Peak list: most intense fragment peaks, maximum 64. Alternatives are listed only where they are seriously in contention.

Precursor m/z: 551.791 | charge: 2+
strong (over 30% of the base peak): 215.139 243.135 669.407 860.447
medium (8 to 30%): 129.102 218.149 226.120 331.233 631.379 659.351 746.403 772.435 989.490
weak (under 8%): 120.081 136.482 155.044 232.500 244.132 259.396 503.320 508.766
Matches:
1. LENDGATALAK: 0.99
Molecular formula: C46H79N13O18
Calculated monoisotopic mass: 1101.5666 Da
Explained intensity: 73%
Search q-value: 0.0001
Source protein: Ran GTPase-activating protein 1 isoform X1 (LOC113491648, A0A7E5V8A8)
Species: Trichoplusia ni
Neutral mass: 1101.567 Da
Fragment assignments: 129.10 = y1-H2O | 215.14 = a2 | 218.15 = y2 | 226.12 = internal-ATA-H2O | 243.14 = b2 | 244.13 = internal-ATA | 331.23 = y3 | 503.32 = y5 | 631.38 = y7 | 746.40 = y8 | 860.45 = y9 | 989.49 = y10

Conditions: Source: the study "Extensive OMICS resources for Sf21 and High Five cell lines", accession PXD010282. Organisms in this study: Spodoptera frugiperda and Trichoplusia ni. The sample: strain: High Five; material: cells; extract: tryptic peptides, high pH reversed-phase prefractionated; method: MaxQuant Andromeda peak list, HCD FTMS. Digested with trypsin. Fragment peaks have been charge-reduced to 1+ wherever their charge could be determined.